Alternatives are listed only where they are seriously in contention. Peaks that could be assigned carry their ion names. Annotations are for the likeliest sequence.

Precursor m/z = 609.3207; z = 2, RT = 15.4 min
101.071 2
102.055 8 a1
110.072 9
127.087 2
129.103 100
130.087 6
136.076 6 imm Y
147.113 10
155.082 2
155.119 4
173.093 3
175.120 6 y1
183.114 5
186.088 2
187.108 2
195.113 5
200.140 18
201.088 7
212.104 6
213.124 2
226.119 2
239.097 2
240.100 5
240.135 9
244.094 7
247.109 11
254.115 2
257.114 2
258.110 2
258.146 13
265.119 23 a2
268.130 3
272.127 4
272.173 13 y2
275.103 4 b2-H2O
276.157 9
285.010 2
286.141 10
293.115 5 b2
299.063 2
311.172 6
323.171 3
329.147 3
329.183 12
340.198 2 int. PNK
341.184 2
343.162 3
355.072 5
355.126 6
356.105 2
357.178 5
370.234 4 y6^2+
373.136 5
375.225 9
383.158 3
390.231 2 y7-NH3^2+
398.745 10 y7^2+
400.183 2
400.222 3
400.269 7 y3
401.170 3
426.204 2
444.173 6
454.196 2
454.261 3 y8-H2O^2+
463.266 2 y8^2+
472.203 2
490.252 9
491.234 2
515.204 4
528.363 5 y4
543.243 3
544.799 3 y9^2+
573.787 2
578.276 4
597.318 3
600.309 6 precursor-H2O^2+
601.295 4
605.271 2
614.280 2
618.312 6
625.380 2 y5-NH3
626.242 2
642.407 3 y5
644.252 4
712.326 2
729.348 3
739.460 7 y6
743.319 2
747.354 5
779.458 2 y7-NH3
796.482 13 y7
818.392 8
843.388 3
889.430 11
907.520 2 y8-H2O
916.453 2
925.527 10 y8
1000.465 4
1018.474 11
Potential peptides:
1. EYEGPNKKPR [very high, 99%]
Modifications: none | Monoisotopic mass: 1216.6200 Da | Precursor error: +5.6 ppm | Share of listed intensity explained: 25% | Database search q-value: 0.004 | From protein: Splicing factor, proline- and glutamine-rich (SFPQ, P23246) | Residues: 697-706 | Specificity: one end was not made by the enzyme | Stretches of unproven order: none

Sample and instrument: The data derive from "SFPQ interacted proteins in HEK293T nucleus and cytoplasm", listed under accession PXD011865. This sample is of Homo sapiens origin. Nuclear and cytoplasmic fractionation of HEK293T cells with a commercial kit; anti-SFPQ immunoprecipitation with protein G magnetic beads, elution by boiling in SDS buffer; LC-MS/MS on LTQ Orbitrap Elite. Sample conditions: strain: HEK293T; material: nuclear fraction; extract: anti-SFPQ immunoprecipitation. Cleaved with trypsin. Recorded with HCD fragmentation (instrument: LTQ Orbitrap Elite).